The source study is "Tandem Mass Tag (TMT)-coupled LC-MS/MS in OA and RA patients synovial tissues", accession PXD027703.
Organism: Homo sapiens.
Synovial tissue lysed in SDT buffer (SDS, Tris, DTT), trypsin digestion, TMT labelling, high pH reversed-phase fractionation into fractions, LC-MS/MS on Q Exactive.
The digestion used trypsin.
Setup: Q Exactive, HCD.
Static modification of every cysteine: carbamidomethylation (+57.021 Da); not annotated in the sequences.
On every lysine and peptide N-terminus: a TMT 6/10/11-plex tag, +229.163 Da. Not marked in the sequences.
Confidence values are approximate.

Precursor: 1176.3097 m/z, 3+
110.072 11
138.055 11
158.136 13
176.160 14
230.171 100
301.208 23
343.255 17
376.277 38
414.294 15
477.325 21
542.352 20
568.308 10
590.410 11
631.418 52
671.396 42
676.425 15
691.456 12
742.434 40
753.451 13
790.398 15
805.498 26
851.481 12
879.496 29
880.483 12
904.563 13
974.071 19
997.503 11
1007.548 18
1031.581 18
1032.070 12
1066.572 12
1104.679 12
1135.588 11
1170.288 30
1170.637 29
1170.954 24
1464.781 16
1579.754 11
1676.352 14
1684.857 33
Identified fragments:
230.171	whole tag
631.418	y7(2+)
671.396	b4
742.434	b5
376.277	y1
1170.288	p-NH3(3+)
879.496	b6
805.498	y5
301.208	b1
477.325	y2
542.352	b3
974.071	y13(2+)
1007.548	b7
1031.581	y14(2+)
1464.781	b11
414.294	b2
790.398	b12(2+)
904.563	y6
753.451	y9(2+)
691.456	y4
590.410	y3
110.072	imm(H)
568.308	b8(2+)
First choice: ALQEAHQQTLDDLQAEEDKVNTLTK with an M+1 precursor 0.90
Theoretical neutral mass: 3524.8931 Da
Cleavages seen: 18 of 24
Precursor neutral mass: 3525.907 Da (M+1 peak)
Order taken from the database: T9-D11, L13-E16, E17-D18